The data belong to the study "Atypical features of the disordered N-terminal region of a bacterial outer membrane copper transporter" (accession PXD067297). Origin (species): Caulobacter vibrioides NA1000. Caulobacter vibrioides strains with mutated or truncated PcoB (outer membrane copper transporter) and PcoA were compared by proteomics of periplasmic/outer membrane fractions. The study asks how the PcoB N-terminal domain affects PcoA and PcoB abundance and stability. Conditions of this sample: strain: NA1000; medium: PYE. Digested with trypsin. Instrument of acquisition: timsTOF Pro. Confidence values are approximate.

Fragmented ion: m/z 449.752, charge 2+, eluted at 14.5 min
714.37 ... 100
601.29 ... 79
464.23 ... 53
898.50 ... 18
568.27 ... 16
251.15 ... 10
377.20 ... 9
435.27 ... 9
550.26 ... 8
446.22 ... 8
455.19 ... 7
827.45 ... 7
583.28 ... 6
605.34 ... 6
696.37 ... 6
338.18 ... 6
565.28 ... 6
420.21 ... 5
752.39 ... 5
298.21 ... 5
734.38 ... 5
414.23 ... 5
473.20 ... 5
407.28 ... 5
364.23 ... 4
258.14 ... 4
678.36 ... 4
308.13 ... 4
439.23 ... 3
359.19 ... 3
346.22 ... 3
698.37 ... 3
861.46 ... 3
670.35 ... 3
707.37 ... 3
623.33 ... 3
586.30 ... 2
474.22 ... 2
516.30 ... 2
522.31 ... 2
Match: AILHSTEK (near certain, 99%)
Modified residues: none; Calculated mass: 897.4920 Da; Explained intensity: 81%; Bonds covered: 6 of 7; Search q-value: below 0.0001; Termini: one end was not made by the enzyme
Annotation:
- 714.37: y6
- 601.29: y5
- 464.23: y4
- 898.50: precursor
- 377.20: y3
- 435.27: b4
- 446.22: y4-H2O
- 455.19: internal HSTE
- 827.45: y7
- 583.28: y5-H2O
- 605.34: b6-H2O
- 696.37: y6-H2O
- 338.18: internal LHS
- 752.39: b7
- 298.21: b3
- 734.38: b7-H2O
- 414.23: y7++
- 407.28: a4
- 364.23: internal ILH
- 258.14: y2-H2O
- 439.23: internal LHST
- 359.19: y3-H2O
- 522.31: b5